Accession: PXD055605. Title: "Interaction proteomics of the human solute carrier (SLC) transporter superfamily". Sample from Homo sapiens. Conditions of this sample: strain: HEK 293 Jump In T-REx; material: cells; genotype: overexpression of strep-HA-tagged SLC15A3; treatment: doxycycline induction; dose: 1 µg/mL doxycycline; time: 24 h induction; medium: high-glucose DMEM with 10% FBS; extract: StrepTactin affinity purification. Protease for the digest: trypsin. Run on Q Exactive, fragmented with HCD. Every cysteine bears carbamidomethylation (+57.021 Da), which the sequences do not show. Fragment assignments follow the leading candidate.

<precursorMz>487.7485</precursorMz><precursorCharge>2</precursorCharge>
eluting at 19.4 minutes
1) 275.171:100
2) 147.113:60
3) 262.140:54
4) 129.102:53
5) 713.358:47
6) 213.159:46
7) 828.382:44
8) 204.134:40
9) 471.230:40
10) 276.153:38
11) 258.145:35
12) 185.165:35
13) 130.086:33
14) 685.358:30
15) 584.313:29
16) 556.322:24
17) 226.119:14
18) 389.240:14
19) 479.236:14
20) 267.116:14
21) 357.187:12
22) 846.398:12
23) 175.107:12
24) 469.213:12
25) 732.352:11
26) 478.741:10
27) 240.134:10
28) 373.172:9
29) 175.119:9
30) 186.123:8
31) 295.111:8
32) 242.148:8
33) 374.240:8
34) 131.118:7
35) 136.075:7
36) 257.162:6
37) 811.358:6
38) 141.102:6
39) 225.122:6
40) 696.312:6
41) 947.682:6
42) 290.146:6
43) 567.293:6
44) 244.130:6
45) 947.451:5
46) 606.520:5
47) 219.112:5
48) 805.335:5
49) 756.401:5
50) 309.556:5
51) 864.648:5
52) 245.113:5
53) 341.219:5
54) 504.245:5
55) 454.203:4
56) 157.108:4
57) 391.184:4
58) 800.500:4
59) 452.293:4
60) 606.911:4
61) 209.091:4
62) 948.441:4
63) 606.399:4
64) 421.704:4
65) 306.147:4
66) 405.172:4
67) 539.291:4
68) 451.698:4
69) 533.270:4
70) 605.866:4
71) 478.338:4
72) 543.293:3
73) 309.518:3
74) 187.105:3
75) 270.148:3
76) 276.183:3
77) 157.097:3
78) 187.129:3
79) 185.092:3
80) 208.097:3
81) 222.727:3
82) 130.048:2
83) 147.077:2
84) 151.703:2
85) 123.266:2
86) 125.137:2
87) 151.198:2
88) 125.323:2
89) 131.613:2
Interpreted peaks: 147.113 y1 +K | 262.140 y2 +D | 391.184 y3 +E | 357.187 b3 +RAE | 471.230 b4 +N | 584.313 b5 +L | 713.358 b6 +E | 828.382 b7 +D | 129.102 y1-18 | 130.086 y1-17 | 244.130 y2-18 | 245.113 y2-17 | 373.172 y3-18 | 454.203 b4-17 | 567.293 b5-17 | 811.358 b7-17 | 556.322 a5 | 685.358 a6 | 478.741 precursor-18^2 | 479.236 precursor-17^2
Proposed peptide: RAENLEDK
Reliability: 0.99
Modified residues: none; Elemental formula: C39H67N13O16; Monoisotopic mass: 973.4829 Da; Precursor error: -0.4 ppm; Intensity explained: 44%; Protein's organism: Homo sapiens; Measured neutral mass: 973.482 Da; Stretches of unproven order: R1-E3